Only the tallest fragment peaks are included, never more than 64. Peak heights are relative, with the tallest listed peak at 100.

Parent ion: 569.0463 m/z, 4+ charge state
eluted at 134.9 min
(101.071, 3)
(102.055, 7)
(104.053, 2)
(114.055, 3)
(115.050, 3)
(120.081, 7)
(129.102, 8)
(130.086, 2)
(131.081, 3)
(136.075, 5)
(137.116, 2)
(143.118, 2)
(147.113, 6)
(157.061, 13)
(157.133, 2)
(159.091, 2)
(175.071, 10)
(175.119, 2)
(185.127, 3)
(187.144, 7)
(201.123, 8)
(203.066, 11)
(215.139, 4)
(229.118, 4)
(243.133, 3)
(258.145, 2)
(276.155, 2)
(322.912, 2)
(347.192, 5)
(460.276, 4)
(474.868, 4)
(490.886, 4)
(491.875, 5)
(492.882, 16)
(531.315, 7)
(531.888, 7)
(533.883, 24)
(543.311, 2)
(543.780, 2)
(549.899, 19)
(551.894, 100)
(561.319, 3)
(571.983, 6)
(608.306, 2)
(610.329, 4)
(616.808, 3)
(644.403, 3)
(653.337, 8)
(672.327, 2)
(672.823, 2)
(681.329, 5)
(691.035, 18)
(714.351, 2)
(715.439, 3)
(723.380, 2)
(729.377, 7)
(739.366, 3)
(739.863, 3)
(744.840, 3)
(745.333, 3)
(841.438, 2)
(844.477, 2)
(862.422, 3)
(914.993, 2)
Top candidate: SDLEDQ[Deamidated]RVVKEEEAIALAEK [likely]; alternatively SDLEDQRVVKEEEAIALAEK at M+1 [unlikely]
Either deamidation, or the instrument picked a heavier isotope.
From protein: Ras-related protein Rab-27A (RAB27A, P51159)
Organism: Homo sapiens
Observed mass: 2272.156 Da
Peaks accounted for, assuming the first: 102.055 immonium E, 129.102 y1-H2O, 130.086 y1-NH3, 147.113 y1, 175.071 a2, 203.066 b2, 258.145 y2-H2O, 276.155 y2, 347.192 y3, 460.276 y4, 531.315 y5, 571.983 y15+++, 610.329 y16+++, 644.403 y6, 653.337 y17+++, 691.035 y18+++, 715.439 y7, 729.377 y19+++, 844.477 y8, 914.993 y16++

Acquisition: Sample from Homo sapiens. Sample conditions: material: prostate tissue (FFPE radical prostatectomy); extract: whole cell protein extract, SAX fractionated; method: Super-SILAC spike-in reference, Q Exactive. Digestion of the proteins employed trypsin. Fragmentation used: HCD.